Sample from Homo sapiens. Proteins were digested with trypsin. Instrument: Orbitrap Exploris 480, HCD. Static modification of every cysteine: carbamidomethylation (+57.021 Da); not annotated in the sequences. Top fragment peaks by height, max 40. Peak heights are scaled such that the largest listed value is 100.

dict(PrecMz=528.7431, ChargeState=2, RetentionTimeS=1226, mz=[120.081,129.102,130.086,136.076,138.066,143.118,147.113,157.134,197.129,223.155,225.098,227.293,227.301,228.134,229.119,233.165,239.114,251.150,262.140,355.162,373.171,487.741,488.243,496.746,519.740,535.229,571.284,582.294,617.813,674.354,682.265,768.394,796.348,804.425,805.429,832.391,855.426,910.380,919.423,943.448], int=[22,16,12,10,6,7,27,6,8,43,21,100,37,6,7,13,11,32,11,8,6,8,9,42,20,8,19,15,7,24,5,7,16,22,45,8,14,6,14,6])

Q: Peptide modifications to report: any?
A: Reportable modification: yes; oxidation on M5.

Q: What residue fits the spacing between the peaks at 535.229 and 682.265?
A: Gap 147.036: methionine (M) with oxidation, residue mass 147.035.

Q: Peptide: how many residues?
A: Peptide length = 8 residues.

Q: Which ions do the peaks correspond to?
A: 120.081 = imm(F); 129.102 = y(1)-H2O; 130.086 = y(1)-NH3; 136.076 = imm(Y); 147.113 = y(1); 225.098 = b(2); 262.140 = y(2); 496.746 = p-CH4SO(2+); 519.740 = p-H2O(2+); 535.229 = b(4); 682.265 = b(5); 768.394 = y(6)-CH4SO; 832.391 = y(6); 855.426 = y(7)-CH4SO; 910.380 = b(7); 919.423 = y(7)

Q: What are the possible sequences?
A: HSFYM(ox)LDK (99%)

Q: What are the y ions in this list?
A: y1, y2, y6 and y7.

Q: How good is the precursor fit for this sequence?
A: -2.8 ppm, based on a calculated m/z of 528.7446.